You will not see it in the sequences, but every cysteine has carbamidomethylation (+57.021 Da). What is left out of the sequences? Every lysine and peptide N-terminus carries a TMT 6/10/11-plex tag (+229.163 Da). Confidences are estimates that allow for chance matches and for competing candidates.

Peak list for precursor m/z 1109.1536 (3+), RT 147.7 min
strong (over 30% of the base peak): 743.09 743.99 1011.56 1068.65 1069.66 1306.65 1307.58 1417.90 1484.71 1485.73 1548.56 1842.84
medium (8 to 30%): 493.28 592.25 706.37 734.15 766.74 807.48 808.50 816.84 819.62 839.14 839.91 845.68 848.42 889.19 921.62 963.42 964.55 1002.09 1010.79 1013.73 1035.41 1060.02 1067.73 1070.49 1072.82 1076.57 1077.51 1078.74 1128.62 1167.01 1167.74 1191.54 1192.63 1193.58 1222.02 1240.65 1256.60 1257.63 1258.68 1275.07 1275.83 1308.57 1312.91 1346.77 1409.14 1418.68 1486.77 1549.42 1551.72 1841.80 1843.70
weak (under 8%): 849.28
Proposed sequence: N[Deamidated]GEEGMDIDDPFSGFPMGMGGFTNVNFGR
Match probability: 90%
Close rivals: n/a
Precursor mass error: +0.7 ppm; Share of listed intensity explained: 53%; Organism: Homo sapiens; Order not shown by the fragments: N1-M6, P11-G14, P16-M17, G18-M19, G21-F22, N26-R29
Fragment ions:
- y4, 493.28
- y5, 592.25
- y6, 706.37
- y14++, 743.09
- y7, 807.48
- y7 13C, 808.50
- y15++, 816.84
- b14-H2O++, 839.14
- b6, 848.42
- b6 13C, 849.28
- b15++, 921.62
- b7, 963.42
- b7 13C, 964.55
- y19++, 1010.79
- y9, 1011.56
- b17++, 1035.41
- y10, 1068.65
- b8, 1076.57
- b8 13C, 1077.51
- b9, 1191.54
- b9 13C, 1192.63
- y12, 1256.60
- b10, 1306.65
- b10 13C, 1307.58
- y14, 1484.71
- y14 13C, 1485.73
- b15, 1841.80
- b15 13C, 1842.84

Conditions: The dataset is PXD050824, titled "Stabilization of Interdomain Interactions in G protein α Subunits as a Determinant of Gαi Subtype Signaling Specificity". The sample is from Homo sapiens. The enzyme used for digestion was trypsin. Instrument and fragmentation method: Orbitrap Fusion, CID. MS2 resolution: low (0.5 m/z tolerance).